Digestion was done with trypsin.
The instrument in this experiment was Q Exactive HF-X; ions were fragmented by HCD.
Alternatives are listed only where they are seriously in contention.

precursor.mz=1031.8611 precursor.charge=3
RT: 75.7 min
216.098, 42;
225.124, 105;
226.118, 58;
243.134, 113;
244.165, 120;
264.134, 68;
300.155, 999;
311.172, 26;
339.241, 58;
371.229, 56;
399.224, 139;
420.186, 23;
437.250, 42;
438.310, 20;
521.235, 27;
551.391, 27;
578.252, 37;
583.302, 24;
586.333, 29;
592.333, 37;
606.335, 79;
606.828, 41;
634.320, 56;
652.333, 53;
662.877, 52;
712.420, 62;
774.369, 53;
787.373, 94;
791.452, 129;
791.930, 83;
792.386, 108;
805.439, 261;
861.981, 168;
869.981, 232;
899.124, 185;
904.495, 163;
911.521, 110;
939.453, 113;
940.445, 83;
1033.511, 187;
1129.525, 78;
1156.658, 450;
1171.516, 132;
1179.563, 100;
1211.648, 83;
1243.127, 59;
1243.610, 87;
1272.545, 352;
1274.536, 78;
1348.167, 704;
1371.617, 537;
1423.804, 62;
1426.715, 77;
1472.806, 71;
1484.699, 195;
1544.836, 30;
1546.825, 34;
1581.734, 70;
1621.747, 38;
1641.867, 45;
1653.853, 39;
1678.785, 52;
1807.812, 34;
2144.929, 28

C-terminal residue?
Arginine, R.

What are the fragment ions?
437.250 is y3 | 939.453 is y8 | 1171.516 is y10 | 1272.545 is y11 | 1371.617 is y12 | 1484.699 is y13 | 1621.747 is y14 | 1678.785 is y15 | 1807.812 is y16 | 1129.525 is y20^2+ | 1348.167 is y24^2+ | 243.134 is b2 | 300.155 is b3 | 399.224 is b4 | 1472.806 is b14 | 805.439 is b15^2+ | 861.981 is b16^2+ | 911.521 is b17^2+ | 225.124 is b2-18 | 371.229 is a4 | 216.098 is internal TN | 339.241 is internal PIK | 438.310 is internal VPIK | 551.391 is internal PIKVL

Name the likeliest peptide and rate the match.
(ac)-SIGVPIKVLHEAEGHIVTCETNTGEVYR
Confidence: 99%

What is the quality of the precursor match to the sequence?
The error is +0.4 ppm, given a calculated m/z of 1031.8606.

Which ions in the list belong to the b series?
b2, b3, b4, b14, b15, b16 and b17.

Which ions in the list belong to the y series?
y3, y8, y10, y11, y12, y13, y14, y15, y16, y20 and y24.